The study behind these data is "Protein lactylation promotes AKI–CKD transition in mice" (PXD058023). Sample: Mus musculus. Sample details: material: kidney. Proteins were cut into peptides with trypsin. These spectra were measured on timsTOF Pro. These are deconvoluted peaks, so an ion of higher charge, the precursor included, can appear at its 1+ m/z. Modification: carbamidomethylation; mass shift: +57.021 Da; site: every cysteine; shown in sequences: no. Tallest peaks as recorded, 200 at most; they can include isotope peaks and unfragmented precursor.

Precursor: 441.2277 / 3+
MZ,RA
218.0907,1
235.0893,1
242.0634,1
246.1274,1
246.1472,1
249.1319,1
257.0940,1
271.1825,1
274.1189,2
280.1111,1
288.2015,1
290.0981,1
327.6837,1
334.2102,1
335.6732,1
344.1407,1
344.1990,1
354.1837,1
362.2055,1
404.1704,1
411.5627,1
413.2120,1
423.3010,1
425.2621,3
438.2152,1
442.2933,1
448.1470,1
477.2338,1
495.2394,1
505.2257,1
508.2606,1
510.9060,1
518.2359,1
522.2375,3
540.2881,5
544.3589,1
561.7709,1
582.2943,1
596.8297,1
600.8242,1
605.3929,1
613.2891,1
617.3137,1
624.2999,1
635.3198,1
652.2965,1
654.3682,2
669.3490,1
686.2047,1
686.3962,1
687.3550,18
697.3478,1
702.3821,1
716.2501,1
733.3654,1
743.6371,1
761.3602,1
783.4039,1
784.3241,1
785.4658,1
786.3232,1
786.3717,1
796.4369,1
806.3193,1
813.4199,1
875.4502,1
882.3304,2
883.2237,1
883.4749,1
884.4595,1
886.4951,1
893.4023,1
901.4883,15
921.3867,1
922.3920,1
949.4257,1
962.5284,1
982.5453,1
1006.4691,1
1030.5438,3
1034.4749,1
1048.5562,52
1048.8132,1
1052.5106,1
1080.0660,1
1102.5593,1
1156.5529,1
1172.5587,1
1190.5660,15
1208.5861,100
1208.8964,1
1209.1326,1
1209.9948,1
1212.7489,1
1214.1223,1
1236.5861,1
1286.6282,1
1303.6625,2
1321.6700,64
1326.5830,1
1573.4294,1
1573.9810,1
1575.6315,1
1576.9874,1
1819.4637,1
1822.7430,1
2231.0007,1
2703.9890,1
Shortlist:
* ICFK(hib)FDHLR: 0.90
Modified residues: hydroxyisobutyrylation on K4 | Chemical formula: C61H92N16O15S | Calculated monoisotopic mass: 1320.6649 Da | Bond coverage: 7 of 8 | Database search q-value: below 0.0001 | Measured neutral mass: 1320.661 Da | Order not fixed by the main ion series: L8-R9
Identified fragments: a2 = 246.13; b2 = 274.12; y2 = 288.20; internal FK(hib)-28 = 334.21; internal FK(hib) = 362.21; y3 = 425.26; internal K(hib)FD = 477.23; internal CFK(hib) = 522.24; y4 = 540.29; b4-18 = 617.31; internal FK(hib)FD = 624.30; b4 = 635.32; y5-18 = 669.35; y5 = 687.36; y6-18 = 883.47; y6-17 = 884.46; y6 = 901.49; y7-18 = 1030.54; b7 = 1034.47; y7 = 1048.56; y8-18 = 1190.57; y8 = 1208.59; prec = 1321.67